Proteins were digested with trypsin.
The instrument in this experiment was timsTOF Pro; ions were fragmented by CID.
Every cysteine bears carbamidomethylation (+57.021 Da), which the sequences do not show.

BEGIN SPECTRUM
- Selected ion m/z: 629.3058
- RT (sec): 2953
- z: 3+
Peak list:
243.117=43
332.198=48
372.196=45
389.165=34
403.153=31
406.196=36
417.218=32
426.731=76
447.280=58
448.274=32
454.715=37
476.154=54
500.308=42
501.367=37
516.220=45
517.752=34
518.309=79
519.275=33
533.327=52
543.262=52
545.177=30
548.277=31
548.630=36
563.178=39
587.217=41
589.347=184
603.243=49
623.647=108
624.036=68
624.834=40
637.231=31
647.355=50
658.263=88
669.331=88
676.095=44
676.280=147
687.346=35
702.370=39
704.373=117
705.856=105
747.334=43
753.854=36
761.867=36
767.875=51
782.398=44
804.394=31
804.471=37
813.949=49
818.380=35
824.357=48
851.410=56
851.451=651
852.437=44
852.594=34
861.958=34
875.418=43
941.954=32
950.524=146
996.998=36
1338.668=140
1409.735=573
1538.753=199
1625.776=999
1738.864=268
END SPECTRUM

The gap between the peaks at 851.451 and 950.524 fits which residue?
The spacing comes out at 99.073. That corresponds to valine (V), residue mass 99.068.

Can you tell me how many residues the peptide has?
The peptide is 17 residues long.

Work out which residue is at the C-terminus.
Lysine [K].

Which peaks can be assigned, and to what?
m/z 447.28: y4
m/z 518.31: y5 +A
m/z 589.35: y6 +A
m/z 704.37: y7 +D
m/z 851.45: y8 +F
m/z 950.52: y9 +V
m/z 1338.67: y12 +CDL
m/z 1538.75: y14 +EA
m/z 1625.78: y15 +S
m/z 1738.86: y16 +L
m/z 548.28: b5
m/z 500.31: y5-H2O
m/z 687.35: y7-NH3
m/z 417.22: y8-H2O^2
m/z 804.39: y15-H2O^2
m/z 623.65: precursor-NH3^3

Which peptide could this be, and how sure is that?
FLSEACDLVFDAASRGK (secure)

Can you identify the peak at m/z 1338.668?
The signal at m/z 1338.668 corresponds to y12, namely the last 12 residues (CDLVFDAASRGK), charge 1+.

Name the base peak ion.
That's y15 at m/z 1625.776, in other words the last 15 residues (SEACDLVFDAASRGK), charge 1+.

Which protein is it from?
Small ribosomal subunit protein uS2c (rps2, P56797), residues 53 to 69.

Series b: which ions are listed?
b5.